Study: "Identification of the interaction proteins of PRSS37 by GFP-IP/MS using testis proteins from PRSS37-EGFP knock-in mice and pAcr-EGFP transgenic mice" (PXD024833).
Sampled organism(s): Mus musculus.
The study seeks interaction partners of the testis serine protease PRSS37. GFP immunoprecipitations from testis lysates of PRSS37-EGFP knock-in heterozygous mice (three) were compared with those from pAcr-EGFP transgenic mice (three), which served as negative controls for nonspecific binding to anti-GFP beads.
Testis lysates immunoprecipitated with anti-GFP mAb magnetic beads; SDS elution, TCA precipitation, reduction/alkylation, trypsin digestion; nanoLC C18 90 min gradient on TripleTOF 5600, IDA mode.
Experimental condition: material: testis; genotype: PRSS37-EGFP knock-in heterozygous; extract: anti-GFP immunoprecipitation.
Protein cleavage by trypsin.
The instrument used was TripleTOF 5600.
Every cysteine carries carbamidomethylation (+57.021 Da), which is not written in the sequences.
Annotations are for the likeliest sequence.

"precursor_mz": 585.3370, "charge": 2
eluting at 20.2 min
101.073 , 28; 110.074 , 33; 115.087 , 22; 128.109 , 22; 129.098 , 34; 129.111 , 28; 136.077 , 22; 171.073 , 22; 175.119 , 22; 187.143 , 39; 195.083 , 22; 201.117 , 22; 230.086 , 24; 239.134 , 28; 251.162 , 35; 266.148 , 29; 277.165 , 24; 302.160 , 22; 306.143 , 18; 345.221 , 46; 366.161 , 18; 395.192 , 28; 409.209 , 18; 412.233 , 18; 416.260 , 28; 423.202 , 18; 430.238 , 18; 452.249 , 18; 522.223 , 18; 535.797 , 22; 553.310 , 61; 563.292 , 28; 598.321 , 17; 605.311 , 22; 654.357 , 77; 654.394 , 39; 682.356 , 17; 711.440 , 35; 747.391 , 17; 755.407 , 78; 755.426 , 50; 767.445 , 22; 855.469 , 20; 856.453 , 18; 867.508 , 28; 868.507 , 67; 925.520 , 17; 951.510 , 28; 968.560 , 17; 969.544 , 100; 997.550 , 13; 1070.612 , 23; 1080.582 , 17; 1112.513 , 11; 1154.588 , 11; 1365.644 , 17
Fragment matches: 110.074 = Imm-H, 175.119 = y1, 277.165 = y5²⁺, 345.221 = y3, 416.260 = y4, 535.797 = y10²⁺, 553.310 = y5, 654.357 = y6, 755.407 = y7, 868.507 = y8, 969.544 = y9, 1070.612 = y10
Possible peptides: {"VTTLTTHAGIR": 0.99}
Precursor mass error: +2.6 ppm
Bonds covered: 9 of 10
Precursor neutral mass: 1168.659 Da